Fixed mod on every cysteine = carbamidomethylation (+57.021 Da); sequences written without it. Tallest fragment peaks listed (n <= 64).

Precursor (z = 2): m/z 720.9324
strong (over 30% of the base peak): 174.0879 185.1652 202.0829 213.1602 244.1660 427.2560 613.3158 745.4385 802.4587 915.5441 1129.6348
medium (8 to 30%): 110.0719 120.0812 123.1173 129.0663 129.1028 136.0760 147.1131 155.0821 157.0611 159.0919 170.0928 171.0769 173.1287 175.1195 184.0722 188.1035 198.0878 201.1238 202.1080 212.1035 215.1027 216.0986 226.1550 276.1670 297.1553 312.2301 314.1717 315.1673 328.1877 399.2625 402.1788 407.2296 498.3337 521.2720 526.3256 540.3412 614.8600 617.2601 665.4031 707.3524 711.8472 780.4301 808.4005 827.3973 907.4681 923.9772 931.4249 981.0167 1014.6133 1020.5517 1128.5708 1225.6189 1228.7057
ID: VLVDVLGPTFRPK (confidence 99%)
Matched intensity: 56%; Bond coverage: 8 of 12; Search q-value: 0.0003; Protein match: Uncharacterized protein (Esi_0231_0015, D7FSC2); Taxon: Ectocarpus siliculosus; Precursor neutral mass: 1439.850 Da
Labelled peaks:
imm F	120.0812
y1-H2O	129.1028
y1	147.1131
GP internal	155.0821
a2	185.1652
b2	213.1602
VD internal	215.1027
y2-H2O	226.1550
y2	244.1660
b3	312.2301
VDV internal	314.1717
LVD internal	328.1877
a4	399.2625
b4	427.2560
a5	498.3337
b5	526.3256
y11²⁺	614.8600
y6	745.4385
y7	802.4587
y8	915.5441
y9	1014.6133
y10	1129.6348
y11	1228.7057
Probably co-isolated: NSLGSSNRDPILVTWNYPK [z=3] - b2 202.0829, b3 315.1673, y3 407.2296, y4 521.2720, y5 707.3524, y6 808.4005, y7 907.4681, b9 931.4249, y8 1020.5517

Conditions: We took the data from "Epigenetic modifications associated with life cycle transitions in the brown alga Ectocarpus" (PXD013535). The analysed material came from Ectocarpus siliculosus. Recorded for this sample: strain: Ec32; material: histones from isolated nuclei; extract: acid-extracted histones, SDS-PAGE gel band, protease digest. Digestion of the proteins employed trypsin. Instrument: Q Exactive HF-X (fragmentation by HCD).